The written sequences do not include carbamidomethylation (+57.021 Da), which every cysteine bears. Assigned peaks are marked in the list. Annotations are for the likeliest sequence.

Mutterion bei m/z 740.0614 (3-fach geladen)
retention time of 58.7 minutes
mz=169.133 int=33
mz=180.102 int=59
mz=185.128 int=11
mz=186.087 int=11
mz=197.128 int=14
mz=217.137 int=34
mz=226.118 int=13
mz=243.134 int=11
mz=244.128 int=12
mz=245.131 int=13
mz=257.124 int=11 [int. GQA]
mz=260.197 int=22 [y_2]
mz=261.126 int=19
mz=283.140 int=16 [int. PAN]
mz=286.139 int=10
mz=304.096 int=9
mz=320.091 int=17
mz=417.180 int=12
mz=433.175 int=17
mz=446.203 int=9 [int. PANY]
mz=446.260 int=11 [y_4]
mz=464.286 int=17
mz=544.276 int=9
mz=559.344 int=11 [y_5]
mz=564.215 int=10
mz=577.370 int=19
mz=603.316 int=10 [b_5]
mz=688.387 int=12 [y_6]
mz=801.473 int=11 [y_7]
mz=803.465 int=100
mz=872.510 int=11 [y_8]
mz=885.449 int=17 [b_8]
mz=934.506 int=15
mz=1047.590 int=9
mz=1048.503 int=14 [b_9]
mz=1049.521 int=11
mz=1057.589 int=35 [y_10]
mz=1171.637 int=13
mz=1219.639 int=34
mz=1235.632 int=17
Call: LKEMTPANYIGQAIELADKL [0.99]
Molecular formula: C99H164N24O31S | Calculated mass: 2217.1715 Da | Mass error: -4.1 ppm | Backbone bonds with an ion: 10 of 19 | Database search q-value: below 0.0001 | Protein's organism: Aliivibrio salmonicida

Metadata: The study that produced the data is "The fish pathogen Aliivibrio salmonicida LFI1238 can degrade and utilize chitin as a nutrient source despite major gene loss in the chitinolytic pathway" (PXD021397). The sample analysed here came from Aliivibrio salmonicida LFI1238. Experimental condition: strain: LFI1238; medium: minimal medium with 1% beta-chitin as sole carbon source; time: mid-exponential phase. Digestion protease: trypsin. The instrument was Q Exactive, and the fragmentation method was HCD.